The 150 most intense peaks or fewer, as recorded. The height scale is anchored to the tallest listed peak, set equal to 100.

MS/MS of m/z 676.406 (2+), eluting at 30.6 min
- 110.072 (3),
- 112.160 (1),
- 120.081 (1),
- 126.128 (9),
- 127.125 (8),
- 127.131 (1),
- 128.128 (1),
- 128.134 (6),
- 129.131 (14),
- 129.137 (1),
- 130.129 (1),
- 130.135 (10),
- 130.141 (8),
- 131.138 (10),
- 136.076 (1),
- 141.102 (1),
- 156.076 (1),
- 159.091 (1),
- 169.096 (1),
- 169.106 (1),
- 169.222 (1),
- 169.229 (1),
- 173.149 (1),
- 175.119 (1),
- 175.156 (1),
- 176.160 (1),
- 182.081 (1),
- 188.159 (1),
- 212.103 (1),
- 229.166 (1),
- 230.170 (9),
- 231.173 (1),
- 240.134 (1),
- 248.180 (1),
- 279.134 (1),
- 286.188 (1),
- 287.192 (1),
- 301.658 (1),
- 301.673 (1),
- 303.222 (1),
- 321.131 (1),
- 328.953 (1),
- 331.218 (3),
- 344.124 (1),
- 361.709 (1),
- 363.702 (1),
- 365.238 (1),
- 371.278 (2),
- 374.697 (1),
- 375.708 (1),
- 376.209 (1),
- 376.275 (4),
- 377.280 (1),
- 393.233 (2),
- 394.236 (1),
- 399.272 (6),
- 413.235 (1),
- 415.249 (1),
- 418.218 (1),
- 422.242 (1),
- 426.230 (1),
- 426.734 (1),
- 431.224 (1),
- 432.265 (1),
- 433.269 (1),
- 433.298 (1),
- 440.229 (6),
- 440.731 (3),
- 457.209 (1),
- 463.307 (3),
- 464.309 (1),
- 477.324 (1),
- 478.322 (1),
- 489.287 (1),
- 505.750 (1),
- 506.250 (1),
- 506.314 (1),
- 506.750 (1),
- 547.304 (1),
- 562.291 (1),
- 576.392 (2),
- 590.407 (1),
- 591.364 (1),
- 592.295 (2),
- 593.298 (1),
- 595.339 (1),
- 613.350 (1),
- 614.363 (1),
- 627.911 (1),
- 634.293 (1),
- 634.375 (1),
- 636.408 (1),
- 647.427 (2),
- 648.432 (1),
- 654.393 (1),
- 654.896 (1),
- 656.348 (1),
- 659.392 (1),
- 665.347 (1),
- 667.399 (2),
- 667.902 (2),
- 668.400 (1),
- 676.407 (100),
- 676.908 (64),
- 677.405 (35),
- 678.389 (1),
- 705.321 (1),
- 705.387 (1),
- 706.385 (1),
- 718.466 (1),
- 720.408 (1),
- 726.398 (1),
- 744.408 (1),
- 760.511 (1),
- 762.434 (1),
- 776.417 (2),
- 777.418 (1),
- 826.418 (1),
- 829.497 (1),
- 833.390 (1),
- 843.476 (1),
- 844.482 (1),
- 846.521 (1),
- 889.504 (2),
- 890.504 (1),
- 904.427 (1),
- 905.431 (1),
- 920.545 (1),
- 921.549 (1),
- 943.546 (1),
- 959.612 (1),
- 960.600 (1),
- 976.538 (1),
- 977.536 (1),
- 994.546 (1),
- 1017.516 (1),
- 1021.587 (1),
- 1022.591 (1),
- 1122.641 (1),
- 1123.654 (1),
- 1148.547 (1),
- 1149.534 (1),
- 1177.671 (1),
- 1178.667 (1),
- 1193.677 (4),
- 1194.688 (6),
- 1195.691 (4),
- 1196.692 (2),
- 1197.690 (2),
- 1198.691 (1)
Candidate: (tmt)-TTC(cam)LALSK(tmt)
Match confidence: near certain
Molecular formula: C53[13C]8H108N12[15N]2O17S
Monoisotopic mass: 1350.7947 Da
Cleavages seen: 7 of 7
Measured neutral mass: 1350.797 Da
Residues the ladder does not order: none
Fragment ions: y1 at 376.275; y2 at 463.307; y3 at 576.392; y4 at 647.427; y5 at 760.511; y6 at 920.545; y7 at 1021.587; b1 at 331.218; b2 at 432.265; b3 at 592.295; b4 at 705.387; b5 at 776.417; b6 at 889.504; b7 at 976.538; a1 at 303.222; precursor-H2O++ at 667.399; precursor++ at 676.407; cleaved tag at 230.170; reporter ion at 126.128; reporter ion at 127.125; reporter ion at 127.131; reporter ion at 128.128; reporter ion at 128.134; reporter ion at 129.131; reporter ion at 129.137; reporter ion at 130.129; reporter ion at 130.135; reporter ion at 130.141; reporter ion at 131.138; cleaved tag iso1 at 231.173; y1 iso1 at 377.280; b2 iso1 at 433.269; y2 iso1 at 464.309; b3 iso1 at 593.298; y4 iso1 at 648.432; precursor-H2O++ iso1 at 667.902; precursor-H2O++ iso2 at 668.400; precursor++ iso1 at 676.908; precursor++ iso2 at 677.405; b4 iso1 at 706.385; b5 iso1 at 777.418; b6 iso1 at 890.504; y6 iso1 at 921.549; b7 iso1 at 977.536; y7 iso1 at 1022.591

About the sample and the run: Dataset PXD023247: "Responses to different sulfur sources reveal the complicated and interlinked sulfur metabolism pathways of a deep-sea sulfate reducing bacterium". Organism(s): Oceanidesulfovibrio marinus. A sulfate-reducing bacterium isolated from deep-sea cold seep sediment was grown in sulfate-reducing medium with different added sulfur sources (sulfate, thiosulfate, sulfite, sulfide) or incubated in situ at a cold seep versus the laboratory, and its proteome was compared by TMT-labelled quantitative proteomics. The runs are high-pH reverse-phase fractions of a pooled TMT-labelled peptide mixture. Experimental condition: run type: fraction series; strain: CS1; material: cells. Proteins were digested with trypsin. The spectra come from Q Exactive Plus, and fragmentation was by HCD.